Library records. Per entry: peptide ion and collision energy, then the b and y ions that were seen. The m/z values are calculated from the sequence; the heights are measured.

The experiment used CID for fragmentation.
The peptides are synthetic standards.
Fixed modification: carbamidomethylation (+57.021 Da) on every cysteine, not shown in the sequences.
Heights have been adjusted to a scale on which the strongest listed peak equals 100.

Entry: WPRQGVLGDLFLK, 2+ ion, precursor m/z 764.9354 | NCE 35
[
(260.197,11%) [y2]
(284.139,2%) [b2]
(403.245,1%) [y7^2+]
(407.265,12%) [y3]
(419.240,1%) [b7^2+]
(440.240,4%) [b3]
(447.751,2%) [b8^2+]
(452.779,2%) [y8^2+]
(481.289,2%) [y9^2+]
(505.264,16%) [b9^2+]
(520.349,67%) [y4]
(545.319,2%) [y10^2+]
(561.806,9%) [b10^2+]
(568.299,4%) [b4]
(623.369,32%) [y11^2+]
(625.320,5%) [b5]
(635.376,22%) [y5]
(671.896,14%) [y12^2+]
(691.883,16%) [b12^2+]
(692.398,19%) [y6]
(724.389,22%) [b6]
(805.482,12%) [y7]
(837.473,14%) [b7]
(894.494,6%) [b8]
(904.550,2%) [y8]
(961.572,6%) [y9]
(1009.521,100%) [b9]
(1089.630,6%) [y10]
(1122.605,23%) [b10]
(1245.731,2%) [y11]
(1269.674,38%) [b11]
(1382.758,29%) [b12]
]

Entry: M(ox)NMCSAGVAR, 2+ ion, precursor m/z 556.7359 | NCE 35
[
(175.119,14%) [y1]
(246.156,89%) [y2]
(262.086,5%) [b2]
(345.224,14%) [y3]
(393.126,34%) [b3]
(402.246,72%) [y4]
(426.197,5%) [y8^2+]
(473.283,42%) [y5]
(483.218,5%) [y9^2+]
(560.315,3%) [y6]
(640.189,6%) [b5]
(711.226,11%) [b6]
(720.346,95%) [y7]
(768.247,3%) [b7]
(851.386,8%) [y8]
(867.316,100%) [b8]
(938.353,11%) [b9]
(965.429,5%) [y9]
]

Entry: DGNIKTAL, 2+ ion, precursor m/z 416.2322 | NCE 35
[
(132.102,26%) [y1]
(173.056,14%) [b2]
(203.139,10%) [y2]
(216.644,3%) [y4^2+]
(287.099,34%) [b3]
(304.187,10%) [y3]
(315.166,1%) [b6^2+]
(330.208,17%) [y6^2+]
(350.685,12%) [b7^2+]
(358.719,8%) [y7^2+]
(400.183,39%) [b4]
(432.282,100%) [y4]
(528.278,4%) [b5]
(545.366,54%) [y5]
(629.325,11%) [b6]
(659.409,15%) [y6]
(700.362,84%) [b7]
]

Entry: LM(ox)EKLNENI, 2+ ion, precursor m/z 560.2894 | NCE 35
[
(246.145,13%) [y2]
(261.127,13%) [b2]
(373.199,2%) [b6^2+]
(375.187,4%) [y3]
(390.169,7%) [b3]
(430.230,4%) [y7^2+]
(437.721,7%) [b7^2+]
(489.230,6%) [y4]
(494.742,100%) [b8^2+]
(503.747,21%) [y8^2+]
(518.264,7%) [b4]
(602.314,2%) [y5]
(631.348,13%) [b5]
(730.409,10%) [y6]
(745.391,13%) [b6]
(859.452,40%) [y7]
(874.434,28%) [b7]
(988.477,10%) [b8]
(1006.487,4%) [y8]
]

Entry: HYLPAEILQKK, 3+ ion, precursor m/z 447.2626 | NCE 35
[
(147.113,4%) [y1]
(256.137,19%) [b4^2+]
(258.679,12%) [y4^2+]
(275.208,7%) [y2]
(291.655,4%) [b5^2+]
(301.130,20%) [b2]
(315.221,64%) [y5^2+]
(356.177,9%) [b6^2+]
(379.742,12%) [y6^2+]
(403.266,26%) [y3]
(412.719,4%) [b7^2+]
(414.214,49%) [b3]
(415.261,12%) [y7^2+]
(463.787,27%) [y8^2+]
(469.261,2%) [b8^2+]
(511.266,3%) [b4]
(516.350,100%) [y4]
(520.329,40%) [y9^2+]
(582.303,42%) [b5]
(597.338,3%) [b10^2+]
(601.861,34%) [y10^2+]
(629.434,41%) [y5]
(711.346,83%) [b6]
(758.477,13%) [y6]
(824.430,19%) [b7]
(829.514,4%) [y7]
(926.567,5%) [y8]
(937.514,2%) [b8]
(1065.573,3%) [b9]
]

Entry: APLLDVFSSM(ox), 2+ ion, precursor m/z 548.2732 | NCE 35
[
(166.053,14%) [y1]
(253.085,22%) [y2]
(282.181,5%) [b3]
(340.117,53%) [y3]
(395.265,12%) [b4]
(487.186,100%) [y4]
(510.292,34%) [b5]
(586.254,26%) [y5]
(609.361,93%) [b6]
(701.281,17%) [y6]
(756.429,72%) [b7]
(814.365,7%) [y7]
(843.461,26%) [b8]
(930.493,36%) [b9]
]

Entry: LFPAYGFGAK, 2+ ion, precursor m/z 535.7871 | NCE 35
[
(261.160,13%) [b2]
(405.711,100%) [y8^2+]
(479.261,2%) [y5]
(642.325,2%) [y6]
(810.414,54%) [y8]
]